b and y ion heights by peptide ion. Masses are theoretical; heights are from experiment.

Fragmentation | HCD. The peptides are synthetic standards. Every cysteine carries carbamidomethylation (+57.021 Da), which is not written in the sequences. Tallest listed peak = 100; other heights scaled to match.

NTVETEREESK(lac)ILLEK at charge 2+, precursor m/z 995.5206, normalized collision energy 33
-----
{147.113, 59} (y1)
{216.098, 36} (b2)
{276.155, 59} (y2)
{315.166, 17} (b3)
{389.239, 78} (y3)
{444.209, 17} (b4)
{502.324, 75} (y4)
{615.408, 15} (y5)
{688.320, 43} (b11++)
{1088.485, 39} (b9)
{1175.517, 54} (b10)
{1375.634, 100} (b11)
{1488.718, 79} (b12)
{1601.802, 77} (b13)
{1714.886, 30} (b14)
-----

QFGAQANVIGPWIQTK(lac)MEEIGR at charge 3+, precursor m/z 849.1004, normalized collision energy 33
-----
{175.119, 23} (y1)
{232.140, 39} (y2)
{276.134, 6} (b2)
{333.156, 4} (b3)
{345.224, 26} (y3)
{404.193, 3} (b4)
{467.737, 2} (y7++)
{474.267, 30} (y4)
{518.261, 2} (y8++)
{582.290, 9} (y9++)
{603.310, 35} (y5)
{638.832, 2} (y10++)
{734.350, 70} (y6)
{780.398, 9} (y12++)
{808.909, 5} (y13++)
{934.466, 48} (y7)
{1035.514, 95} (y8)
{1036.517, 55} (b18++)
{1163.573, 100} (y9)
{1276.657, 34} (y10)
{1462.736, 14} (y11)
{1559.789, 9} (y12)
{1616.810, 22} (y13)
-----

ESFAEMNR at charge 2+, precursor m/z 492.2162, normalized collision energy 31
-----
{175.119, 24} (y1)
{217.082, 15} (b2)
{275.126, 3} (y4++)
{289.162, 16} (y2)
{310.645, 1} (y5++)
{364.150, 3} (b3)
{384.179, 7} (y6++)
{420.202, 66} (y3)
{435.187, 1} (b4)
{549.245, 100} (y4)
{564.230, 1} (b5)
{620.282, 97} (y5)
{767.350, 37} (y6)
{809.313, 1} (b7)
{854.383, 10} (y7)
-----

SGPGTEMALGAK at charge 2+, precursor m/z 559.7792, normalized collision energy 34
-----
{145.061, 8} (b2)
{147.113, 90} (y1)
{218.150, 8} (y2)
{242.114, 7} (b3)
{275.171, 29} (y3)
{299.135, 6} (b4)
{388.255, 17} (y4)
{459.293, 12} (y5)
{487.752, 100} (y10++)
{516.263, 6} (y11++)
{590.333, 24} (y6)
{719.376, 26} (y7)
{731.303, 20} (b8)
{820.423, 50} (y8)
{974.498, 9} (y10)
-----

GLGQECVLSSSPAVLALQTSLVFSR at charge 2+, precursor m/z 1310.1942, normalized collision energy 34
-----
{171.113, 12} (b2)
{175.119, 89} (y1)
{228.134, 15} (b3)
{262.151, 12} (y2)
{409.219, 22} (y3)
{708.404, 12} (y6)
{744.334, 11} (b7)
{809.452, 24} (y7)
{857.419, 13} (b8)
{937.510, 32} (y8)
{1050.594, 28} (y9)
{1121.631, 36} (y10)
{1234.715, 46} (y11)
{1286.604, 28} (b13)
{1501.874, 100} (y14)
{1588.906, 47} (y15)
{1675.938, 46} (y16)
{1762.970, 73} (y17)
{1876.054, 32} (y18)
{1975.122, 15} (y19)
-----

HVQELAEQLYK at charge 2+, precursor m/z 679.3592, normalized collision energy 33
-----
{147.113, 47} (y1)
{237.135, 100} (b2)
{310.176, 45} (y2)
{365.193, 11} (b3)
{404.203, 17} (b7++)
{423.260, 14} (y3)
{494.236, 16} (b4)
{551.319, 11} (y4)
{607.320, 30} (b5)
{678.357, 23} (b6)
{680.361, 11} (y5)
{751.398, 11} (y6)
{807.400, 30} (b7)
{864.483, 17} (y7)
{935.458, 50} (b8)
{993.525, 25} (y8)
{1048.542, 26} (b9)
{1121.584, 82} (y9)
{1220.652, 30} (y10)
-----

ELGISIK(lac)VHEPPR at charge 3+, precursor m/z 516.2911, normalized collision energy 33
-----
{175.119, 50} (y1)
{243.134, 9} (b2)
{272.172, 7} (y2)
{318.167, 13} (y5++)
{367.701, 8} (y6++)
{369.224, 100} (y3)
{467.759, 46} (y7++)
{498.267, 24} (y4)
{524.301, 12} (y8++)
{525.303, 5} (b9++)
{567.817, 75} (y9++)
{635.326, 61} (y5)
{652.870, 27} (y11++)
{734.394, 48} (y6)
{934.510, 46} (y7)
{1134.627, 11} (y9)
-----

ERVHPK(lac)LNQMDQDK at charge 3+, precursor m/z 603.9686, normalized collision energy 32
-----
{147.113, 35} (y1)
{261.643, 8} (b4++)
{262.140, 15} (y2)
{286.151, 1} (b2)
{385.219, 4} (b3)
{390.198, 10} (y3)
{410.227, 42} (b6++)
{466.769, 21} (b7++)
{505.225, 16} (y4)
{522.278, 100} (b4)
{523.791, 9} (b8++)
{587.820, 13} (b9++)
{619.331, 4} (b5)
{636.266, 24} (y5)
{644.814, 75} (y10++)
{653.340, 8} (b10++)
{710.854, 11} (b11++)
{713.343, 6} (y11++)
{762.877, 1} (y12++)
{764.324, 4} (y6)
{774.883, 2} (b12++)
{819.447, 1} (b6)
{832.396, 7} (b13++)
{840.928, 3} (y13++)
{878.367, 14} (y7)
{932.531, 3} (b7)
{991.451, 19} (y8)
{1046.574, 6} (b8)
{1191.567, 1} (y9)
{1288.620, 3} (y10)
{1420.700, 1} (b11)
-----

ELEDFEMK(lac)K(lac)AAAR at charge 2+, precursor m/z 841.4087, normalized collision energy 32
-----
{175.119, 100} (y1)
{243.134, 9} (b2)
{246.156, 14} (y2)
{317.193, 26} (y3)
{372.177, 4} (b3)
{388.230, 35} (y4)
{460.255, 4} (y7++)
{487.203, 8} (b4)
{524.776, 1} (y8++)
{588.346, 37} (y5)
{598.311, 7} (y9++)
{634.272, 4} (b5)
{763.314, 3} (b6)
{788.462, 24} (y6)
{919.503, 26} (y7)
{1048.546, 30} (y8)
{1195.614, 15} (y9)
{1310.641, 14} (y10)
{1436.661, 1} (b11)
{1439.683, 12} (y11)
-----

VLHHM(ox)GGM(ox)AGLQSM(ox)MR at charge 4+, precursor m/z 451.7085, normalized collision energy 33
-----
{175.119, 39} (y1)
{213.160, 8} (b2)
{299.135, 6} (b8+++)
{306.159, 16} (y2)
{350.219, 6} (b3)
{374.682, 92} (b7++)
{448.199, 100} (b8++)
{453.195, 9} (y3)
{483.718, 38} (b9++)
{512.229, 33} (b10++)
{540.227, 57} (y4)
{668.285, 24} (y5)
{748.356, 14} (b7)
{1023.450, 6} (b10)
-----

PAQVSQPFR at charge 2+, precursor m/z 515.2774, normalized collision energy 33
-----
{169.097, 47} (b2)
{175.119, 40} (y1)
{297.156, 76} (b3)
{322.187, 3} (y2)
{396.224, 8} (b4)
{419.240, 41} (y3)
{547.299, 9} (y4)
{611.315, 2} (b6)
{634.331, 100} (y5)
{708.367, 1} (b7)
{733.399, 84} (y6)
{861.458, 92} (y7)
{932.495, 97} (y8)
-----